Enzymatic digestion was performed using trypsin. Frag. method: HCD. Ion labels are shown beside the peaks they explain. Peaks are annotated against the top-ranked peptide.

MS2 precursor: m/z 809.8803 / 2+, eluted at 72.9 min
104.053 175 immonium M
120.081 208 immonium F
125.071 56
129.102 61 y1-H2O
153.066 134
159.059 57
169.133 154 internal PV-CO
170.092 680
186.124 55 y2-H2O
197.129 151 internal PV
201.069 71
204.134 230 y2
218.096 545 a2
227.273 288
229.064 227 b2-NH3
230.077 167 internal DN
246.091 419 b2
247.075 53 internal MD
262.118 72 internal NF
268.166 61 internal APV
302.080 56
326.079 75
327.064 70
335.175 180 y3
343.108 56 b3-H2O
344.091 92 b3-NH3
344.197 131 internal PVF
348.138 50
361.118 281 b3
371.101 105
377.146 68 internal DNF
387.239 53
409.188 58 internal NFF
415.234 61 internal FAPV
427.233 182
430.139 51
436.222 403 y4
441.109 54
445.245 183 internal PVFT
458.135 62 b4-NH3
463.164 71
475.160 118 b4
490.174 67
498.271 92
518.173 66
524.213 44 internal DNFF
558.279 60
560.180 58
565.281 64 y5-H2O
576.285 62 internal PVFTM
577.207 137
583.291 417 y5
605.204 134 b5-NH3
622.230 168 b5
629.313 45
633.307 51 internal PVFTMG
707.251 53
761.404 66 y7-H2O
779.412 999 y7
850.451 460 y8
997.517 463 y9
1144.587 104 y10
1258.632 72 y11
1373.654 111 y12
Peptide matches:
1. NMDNFFAPVFTMGK: 0.90
Modifications: none | Molecular formula: C74H107N17O20S2 | Error: +8.7 ppm | Cleavages seen: 10 of 13 | Termini: one end was not made by the enzyme